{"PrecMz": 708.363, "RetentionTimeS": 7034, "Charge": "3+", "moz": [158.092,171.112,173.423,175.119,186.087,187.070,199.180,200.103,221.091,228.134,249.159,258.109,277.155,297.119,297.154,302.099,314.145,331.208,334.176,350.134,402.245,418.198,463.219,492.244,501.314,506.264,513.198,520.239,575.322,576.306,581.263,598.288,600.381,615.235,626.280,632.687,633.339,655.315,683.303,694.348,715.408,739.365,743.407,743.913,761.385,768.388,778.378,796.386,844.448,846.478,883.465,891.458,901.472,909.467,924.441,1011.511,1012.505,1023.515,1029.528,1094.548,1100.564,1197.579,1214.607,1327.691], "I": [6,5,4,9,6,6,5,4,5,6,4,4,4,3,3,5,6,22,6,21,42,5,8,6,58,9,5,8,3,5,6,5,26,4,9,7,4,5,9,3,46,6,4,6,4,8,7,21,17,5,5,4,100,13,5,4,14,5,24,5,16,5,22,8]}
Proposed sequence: GIYGEYLINAQGEDVVAGVR (very strong)
Chemical formula: C94H147N25O31
Theoretical neutral mass: 2122.0695 Da
Intensity explained: 85%
Bond coverage: 16 of 19
Measured neutral mass: 2122.067 Da
Residues whose order the peaks leave open: G1-I2, G4-E5, G18-V19
Ions assigned: 158.092: y1-NH3, 171.112: b2, 175.119: y1, 186.087: int NA, 187.070: int GE, 200.103: int AQ, 221.091: int YG, 228.134: int IN, 249.159: int IY-CO, 277.155: int IY, 302.099: int GED, 314.145: int NAQ, 331.208: y3, 334.176: b3, 350.134: int YGE, 402.245: y4, 463.219: int IYGE, 492.244: a5, 501.314: y5, 506.264: y10-H2O(2+), 513.198: int YGEY, 520.239: b5, 600.381: y6, 683.303: b6, 715.408: y7, 768.388: a7, 778.378: b7-H2O, 796.386: b7, 844.448: y8, 883.465: y9-H2O, 891.458: b8-H2O, 901.472: y9, 909.467: b8, 1011.511: y10-H2O, 1012.505: y10-NH3, 1023.515: b9, 1029.528: y10, 1094.548: b10, 1100.564: y11, 1197.579: y12-NH3, 1214.607: y12, 1327.691: y13

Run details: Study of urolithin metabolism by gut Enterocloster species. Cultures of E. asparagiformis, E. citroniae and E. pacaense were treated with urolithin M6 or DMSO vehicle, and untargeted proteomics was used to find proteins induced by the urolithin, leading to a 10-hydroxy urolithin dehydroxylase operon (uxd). Conditions of this sample: material: cell lysate; treatment: vehicle (DMSO); time: 4 h. Proteolysis: trypsin. Mass spectrometer used: Orbitrap Fusion.